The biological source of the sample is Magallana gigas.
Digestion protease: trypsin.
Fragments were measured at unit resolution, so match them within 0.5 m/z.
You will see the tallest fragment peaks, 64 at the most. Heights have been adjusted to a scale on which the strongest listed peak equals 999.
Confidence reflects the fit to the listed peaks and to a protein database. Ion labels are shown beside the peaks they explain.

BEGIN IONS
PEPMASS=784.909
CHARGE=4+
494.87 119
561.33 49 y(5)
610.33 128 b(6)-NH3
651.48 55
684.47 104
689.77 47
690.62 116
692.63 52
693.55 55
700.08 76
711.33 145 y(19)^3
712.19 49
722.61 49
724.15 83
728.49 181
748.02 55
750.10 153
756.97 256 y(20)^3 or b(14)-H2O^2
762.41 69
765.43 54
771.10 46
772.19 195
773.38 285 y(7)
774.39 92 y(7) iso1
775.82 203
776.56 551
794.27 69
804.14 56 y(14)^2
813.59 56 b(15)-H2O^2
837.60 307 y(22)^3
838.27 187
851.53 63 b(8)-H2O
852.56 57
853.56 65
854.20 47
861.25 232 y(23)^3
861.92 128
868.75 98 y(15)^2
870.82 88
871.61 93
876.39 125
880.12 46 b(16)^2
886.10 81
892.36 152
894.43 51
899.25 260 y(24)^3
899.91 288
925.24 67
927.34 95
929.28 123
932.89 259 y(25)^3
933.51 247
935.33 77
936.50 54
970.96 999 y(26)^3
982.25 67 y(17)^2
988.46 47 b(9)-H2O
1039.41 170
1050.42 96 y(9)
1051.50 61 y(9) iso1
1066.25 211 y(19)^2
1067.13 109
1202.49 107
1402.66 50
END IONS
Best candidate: QVLTNAIEHPANLELDKTVNYPDDVLSK
Probability: 0.99
Mods: none
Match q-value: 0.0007
Precursor neutral mass: 3135.607 Da
Order taken from the database: Q1-V2, I7-H9, P10-A11, N12-L13, L15-D16, K17-V19, N20-Y21, P22-D23, D24-K28